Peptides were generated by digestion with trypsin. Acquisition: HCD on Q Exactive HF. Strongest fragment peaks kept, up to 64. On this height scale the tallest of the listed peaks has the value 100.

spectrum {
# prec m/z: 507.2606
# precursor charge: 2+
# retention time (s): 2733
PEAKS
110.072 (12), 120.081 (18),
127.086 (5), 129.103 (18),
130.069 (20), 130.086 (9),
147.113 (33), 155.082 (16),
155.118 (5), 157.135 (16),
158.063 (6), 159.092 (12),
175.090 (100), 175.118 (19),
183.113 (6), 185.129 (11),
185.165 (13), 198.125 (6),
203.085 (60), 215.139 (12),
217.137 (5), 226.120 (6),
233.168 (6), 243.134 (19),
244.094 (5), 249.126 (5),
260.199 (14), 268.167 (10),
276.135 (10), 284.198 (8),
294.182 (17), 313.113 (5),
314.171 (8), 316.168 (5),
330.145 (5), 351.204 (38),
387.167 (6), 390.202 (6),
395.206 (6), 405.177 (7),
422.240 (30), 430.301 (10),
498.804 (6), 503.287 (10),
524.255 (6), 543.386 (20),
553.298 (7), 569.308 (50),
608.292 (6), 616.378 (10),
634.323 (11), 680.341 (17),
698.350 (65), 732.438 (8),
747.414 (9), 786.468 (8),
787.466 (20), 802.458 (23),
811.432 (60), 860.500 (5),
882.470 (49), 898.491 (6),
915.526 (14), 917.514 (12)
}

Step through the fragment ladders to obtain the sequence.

The precursor m/z of 507.2606 at charge 2+ translates to a neutral mass of 1012.507 Da.

y ladder as read from the C-terminus, with water plus a proton (19.018) as the base:
y1 147.113: +128.095 = K
y2 294.182: +147.069 = F
y3 351.204: +57.022 = G
y4 422.240: +71.036 = A
y5 569.308: +147.068 = F
y6 698.350: +129.042 = E
y7 811.432: +113.082 = L/I
y8 882.470: +71.038 = A
End of the y ladder to MH+: 131.04 = M

With a proton (1.007) as the starting point, the b ladder from the N-terminus reads:
b2 203.085: +202.078 = a gap that may be A + M, or D + S, or T + T (this step gives no order)
b3 316.168: +113.083 = L/I

The peptide that matches is MAIEFAGFK, with a calculated mass of 1012.505 Da. The masses do not tell L from I, so that choice is not read from the ladders.

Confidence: 99%
Annotated peaks:
147.113  y1 +K
294.182  y2 +F
351.204  y3 +G
422.240  y4 +A
569.308  y5 +F
698.350  y6 +E
811.432  y7 +I
882.470  y8 +A
203.085  b2 +MA
316.168  b3 +I
129.103  y1-H2O
130.086  y1-NH3
680.341  y6-H2O
175.090  a2
157.135  internal AI-CO
185.129  internal AI
215.139  internal IE-CO
243.134  internal IE
276.135  internal FAG
314.171  internal AIE
390.202  internal IEF
405.177  internal EFAG
120.081  imm(F)